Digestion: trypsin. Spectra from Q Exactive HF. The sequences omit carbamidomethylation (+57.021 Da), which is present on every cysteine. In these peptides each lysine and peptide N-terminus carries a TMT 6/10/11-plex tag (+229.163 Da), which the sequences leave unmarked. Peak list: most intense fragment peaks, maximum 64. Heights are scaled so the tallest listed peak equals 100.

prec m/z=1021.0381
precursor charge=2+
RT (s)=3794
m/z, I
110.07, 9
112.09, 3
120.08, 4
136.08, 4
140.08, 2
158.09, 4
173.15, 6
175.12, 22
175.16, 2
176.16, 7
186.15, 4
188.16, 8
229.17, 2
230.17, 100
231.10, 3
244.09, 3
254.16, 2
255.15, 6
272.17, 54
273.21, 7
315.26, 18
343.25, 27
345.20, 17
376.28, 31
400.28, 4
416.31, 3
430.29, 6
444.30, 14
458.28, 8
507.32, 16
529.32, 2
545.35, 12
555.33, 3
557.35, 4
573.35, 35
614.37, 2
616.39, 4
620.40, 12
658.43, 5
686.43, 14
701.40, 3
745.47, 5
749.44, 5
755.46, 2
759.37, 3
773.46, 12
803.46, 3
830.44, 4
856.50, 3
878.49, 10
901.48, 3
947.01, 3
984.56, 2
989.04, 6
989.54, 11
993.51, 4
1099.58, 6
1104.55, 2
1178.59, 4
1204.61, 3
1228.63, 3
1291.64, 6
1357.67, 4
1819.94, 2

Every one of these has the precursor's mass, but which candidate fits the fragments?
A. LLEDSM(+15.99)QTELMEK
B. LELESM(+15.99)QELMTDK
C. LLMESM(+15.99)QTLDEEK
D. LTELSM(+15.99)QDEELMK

D = LTELSM(+15.99)QDEELMK. Matched b and y fragment ions: 4 for A, 2 for B, 3 for C and 11 for D.

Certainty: near certain, 99%
Annotated peaks: y1 at 376.28, y2 at 507.32, y3 at 620.40, y4 at 749.44, y5 at 878.49, y6 at 993.51, b1 at 343.25, b2 at 444.30, b3 at 573.35, b4 at 686.43, b5 at 773.46, y7-NH3 at 1104.55, y8-CH4SO at 1204.61, b3-H2O at 555.33, b5-H2O at 755.46, b6-CH4SO at 856.50, b7-CH4SO at 984.56, b8-CH4SO at 1099.58, b9-CH4SO at 1228.63, b10-CH4SO at 1357.67, a1 at 315.26, a2 at 416.31, a3 at 545.35, a4 at 658.43, a5 at 745.47, prec-CH4SO^2 at 989.04, cleaved tag at 230.17, prec-CH4SO^2 M+1 at 989.54
Probable co-eluting peptide: DIVGSEAFQDYVTDPR (2+, m/z 1021.01): y1 at 175.12, y2 at 272.17, b2 at 458.28, b3 at 557.35, b4 at 614.37, b5 at 701.40, b6 at 830.44, b7 at 901.48, b10 at 1291.64